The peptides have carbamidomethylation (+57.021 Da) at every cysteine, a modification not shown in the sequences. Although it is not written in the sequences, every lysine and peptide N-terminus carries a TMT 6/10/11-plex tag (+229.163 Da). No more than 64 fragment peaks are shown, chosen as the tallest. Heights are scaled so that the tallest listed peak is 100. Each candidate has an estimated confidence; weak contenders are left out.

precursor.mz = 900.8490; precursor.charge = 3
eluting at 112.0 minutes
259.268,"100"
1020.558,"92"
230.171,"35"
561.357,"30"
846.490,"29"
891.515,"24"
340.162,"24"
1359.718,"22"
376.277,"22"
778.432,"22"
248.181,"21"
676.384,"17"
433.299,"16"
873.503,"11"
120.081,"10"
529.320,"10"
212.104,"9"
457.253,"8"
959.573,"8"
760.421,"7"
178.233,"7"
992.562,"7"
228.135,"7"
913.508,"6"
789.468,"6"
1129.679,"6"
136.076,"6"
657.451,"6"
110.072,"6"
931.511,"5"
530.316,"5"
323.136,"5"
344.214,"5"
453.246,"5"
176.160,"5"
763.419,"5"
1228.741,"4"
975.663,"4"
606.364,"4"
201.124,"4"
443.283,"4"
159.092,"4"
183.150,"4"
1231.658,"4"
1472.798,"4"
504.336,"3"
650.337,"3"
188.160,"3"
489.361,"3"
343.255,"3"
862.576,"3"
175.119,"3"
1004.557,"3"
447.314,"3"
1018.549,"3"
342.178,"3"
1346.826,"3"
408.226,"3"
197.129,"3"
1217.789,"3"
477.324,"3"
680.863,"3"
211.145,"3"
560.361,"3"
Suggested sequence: NVSFTLEPNQIVGLIGLN[Deamidated]GAGK (very high)
Mods: deamidation on N18
Formula: C116[13C]8H204N28[15N]2O36
Matched intensity: 62%
Cleavages seen: 18 of 21
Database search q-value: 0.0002
Protein: ABC-type transporter ATP-binding protein EcsA (ecsA, P55339)
Protein positions: 21-42
Protein's organism: Bacillus subtilis
Ions assigned: 376.277 y1, 433.299 y2, 504.336 y3, 561.357 y4, 676.384 y5, 789.468 y6, 846.490 y7, 959.573 y8, 1129.679 y10, 1228.741 y11, 344.214 b1, 443.283 b2, 530.316 b3, 778.432 b5, 891.515 b6, 1020.558 b7, 1231.658 b9, 1359.718 b10, 1472.798 b11, 606.364 y11-NH3++, 760.421 b5-H2O, 873.503 b6-H2O, 992.562 a7, 212.104 internal-PN, 340.162 internal-PNQ, 453.246 internal-PNQI, 120.081 Imm-F, 230.171 tag ion

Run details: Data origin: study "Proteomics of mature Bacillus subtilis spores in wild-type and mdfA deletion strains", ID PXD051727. In terms of species, the sample is from Bacillus subtilis PY79. Recorded for this sample: strain: PY79; material: mature spores; extract: high pH reversed-phase peptide fraction; fraction: 6. Cleaved with trypsin. MS/MS acquired on Orbitrap Fusion.